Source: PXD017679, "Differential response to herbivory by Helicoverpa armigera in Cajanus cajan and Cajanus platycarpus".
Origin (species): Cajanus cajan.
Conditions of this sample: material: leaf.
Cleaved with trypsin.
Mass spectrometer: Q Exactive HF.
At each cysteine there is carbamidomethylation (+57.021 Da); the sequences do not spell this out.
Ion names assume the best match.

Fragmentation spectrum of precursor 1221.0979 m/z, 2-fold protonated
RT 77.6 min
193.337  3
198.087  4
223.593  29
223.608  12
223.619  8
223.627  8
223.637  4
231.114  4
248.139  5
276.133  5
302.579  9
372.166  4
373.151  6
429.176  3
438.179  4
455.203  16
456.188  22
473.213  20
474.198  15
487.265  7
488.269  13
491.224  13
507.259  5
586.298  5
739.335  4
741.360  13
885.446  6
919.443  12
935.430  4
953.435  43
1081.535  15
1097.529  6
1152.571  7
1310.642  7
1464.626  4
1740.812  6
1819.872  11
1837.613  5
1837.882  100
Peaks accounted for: a2 (248.14); b2 (276.13); b3-H2O (372.17); b3-NH3 (373.15); b4-H2O (473.21); b4-NH3 (474.20); b4 (491.22); y4 (507.26); b5-H2O (586.30); y6 (741.36); y17²⁺ (919.44); y8-H2O (935.43); y8 (953.44); y9 (1081.54); y10 (1152.57); y12 (1310.64); y16 (1740.81); y17-H2O (1819.87); y17 (1837.88)
Plausible peptides:
#1 QFNTIPGLMEGTAKPDYATCVK [0.90]
Mods: only the fixed ones
Chemical formula: C107H169N27O34S2
Calculated mass: 2440.1767 Da
Protein's organism: Cajanus cajan
Observed mass: 2440.181 Da